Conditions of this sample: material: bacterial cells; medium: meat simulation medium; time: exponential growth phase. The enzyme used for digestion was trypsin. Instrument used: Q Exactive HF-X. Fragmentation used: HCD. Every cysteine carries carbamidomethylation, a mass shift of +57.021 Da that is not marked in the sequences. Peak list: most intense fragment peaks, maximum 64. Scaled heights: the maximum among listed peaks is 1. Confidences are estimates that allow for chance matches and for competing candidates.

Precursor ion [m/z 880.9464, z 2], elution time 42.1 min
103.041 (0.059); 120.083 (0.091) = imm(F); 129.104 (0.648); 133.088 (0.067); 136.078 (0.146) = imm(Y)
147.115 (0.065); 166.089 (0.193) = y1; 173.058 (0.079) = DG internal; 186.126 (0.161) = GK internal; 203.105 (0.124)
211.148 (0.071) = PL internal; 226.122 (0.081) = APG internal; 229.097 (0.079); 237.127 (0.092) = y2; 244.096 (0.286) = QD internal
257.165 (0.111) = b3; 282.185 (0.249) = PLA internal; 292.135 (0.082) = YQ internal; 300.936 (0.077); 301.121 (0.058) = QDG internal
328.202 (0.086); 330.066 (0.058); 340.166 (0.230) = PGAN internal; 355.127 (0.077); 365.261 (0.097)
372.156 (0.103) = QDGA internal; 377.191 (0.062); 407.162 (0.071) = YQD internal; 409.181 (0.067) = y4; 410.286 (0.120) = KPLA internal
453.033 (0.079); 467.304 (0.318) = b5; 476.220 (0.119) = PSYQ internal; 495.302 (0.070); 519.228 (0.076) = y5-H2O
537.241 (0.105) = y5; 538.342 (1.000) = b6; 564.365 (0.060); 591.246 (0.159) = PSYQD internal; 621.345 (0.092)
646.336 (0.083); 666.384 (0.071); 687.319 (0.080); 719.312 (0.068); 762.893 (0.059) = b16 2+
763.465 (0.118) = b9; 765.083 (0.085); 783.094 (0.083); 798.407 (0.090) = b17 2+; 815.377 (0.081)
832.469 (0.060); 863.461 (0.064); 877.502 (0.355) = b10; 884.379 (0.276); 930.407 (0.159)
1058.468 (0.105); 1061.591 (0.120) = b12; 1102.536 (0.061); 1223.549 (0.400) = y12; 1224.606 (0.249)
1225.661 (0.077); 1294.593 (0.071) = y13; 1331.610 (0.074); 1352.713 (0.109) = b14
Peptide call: AGKPLAPGANPSYQDGAF (confidence 99%)
Theoretical neutral mass: 1759.8529 Da
Precursor error: +14.4 ppm
Intensity explained: 61%
Backbone bonds with an ion: 10 of 17
Peptide ends: one end was not made by the enzyme